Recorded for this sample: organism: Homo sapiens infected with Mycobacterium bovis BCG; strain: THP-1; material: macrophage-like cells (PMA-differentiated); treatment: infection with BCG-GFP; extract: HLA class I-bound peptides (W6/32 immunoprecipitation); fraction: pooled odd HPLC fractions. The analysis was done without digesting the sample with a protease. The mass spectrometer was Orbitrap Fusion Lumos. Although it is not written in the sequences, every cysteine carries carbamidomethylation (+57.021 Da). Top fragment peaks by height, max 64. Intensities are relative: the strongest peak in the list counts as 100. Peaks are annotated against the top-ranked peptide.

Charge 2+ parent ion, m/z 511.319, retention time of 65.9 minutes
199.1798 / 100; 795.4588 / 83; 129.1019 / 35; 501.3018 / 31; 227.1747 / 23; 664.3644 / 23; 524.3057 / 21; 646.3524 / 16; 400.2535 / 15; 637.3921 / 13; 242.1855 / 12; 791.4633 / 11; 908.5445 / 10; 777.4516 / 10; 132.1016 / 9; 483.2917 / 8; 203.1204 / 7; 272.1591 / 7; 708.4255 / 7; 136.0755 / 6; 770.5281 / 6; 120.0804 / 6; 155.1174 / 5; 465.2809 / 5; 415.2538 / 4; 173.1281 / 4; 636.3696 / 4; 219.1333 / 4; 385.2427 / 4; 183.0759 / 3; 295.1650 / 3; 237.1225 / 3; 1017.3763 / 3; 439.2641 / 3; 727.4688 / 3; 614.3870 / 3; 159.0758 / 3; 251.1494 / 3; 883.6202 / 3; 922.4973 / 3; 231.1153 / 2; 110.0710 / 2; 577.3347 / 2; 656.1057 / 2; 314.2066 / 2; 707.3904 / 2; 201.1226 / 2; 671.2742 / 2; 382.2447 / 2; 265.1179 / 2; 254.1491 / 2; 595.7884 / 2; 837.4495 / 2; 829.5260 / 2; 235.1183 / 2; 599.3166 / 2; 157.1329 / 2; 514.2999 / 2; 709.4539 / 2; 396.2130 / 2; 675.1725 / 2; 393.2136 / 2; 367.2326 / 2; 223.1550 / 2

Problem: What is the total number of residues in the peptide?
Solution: Residues: 9.

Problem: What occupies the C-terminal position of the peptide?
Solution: L/I, that is, leucine or isoleucine.

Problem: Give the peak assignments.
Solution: 132.1016 is y1 +L, 295.1650 is y2 +Y, 396.2130 is y3 +T, 524.3057 is y4 +K, 637.3921 is y5 +L, 708.4255 is y6 +A, 795.4588 is y7 +S, 908.5445 is y8 +I, 227.1747 is b2 +II, 314.2066 is b3 +S, 385.2427 is b4 +A, 727.4688 is b7 +LKT, 777.4516 is y7-H2O, 367.2326 is b4-H2O, 709.4539 is b7-H2O, 199.1798 is a2, 159.0758 is SA internal, 173.1281 is IS-CO internal, 201.1226 is IS internal, 237.1225 is TY-CO internal, 242.1855 is LK internal, 254.1491 is ISA-H2O internal, 265.1179 is TY internal, 272.1591 is ISA internal, 393.2136 is KTY internal, 400.2535 is SALK internal, 136.0755 is Imm-Y

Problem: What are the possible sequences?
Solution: IISALKTYL (99%)

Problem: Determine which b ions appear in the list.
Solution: b2, b3, b4 and b7.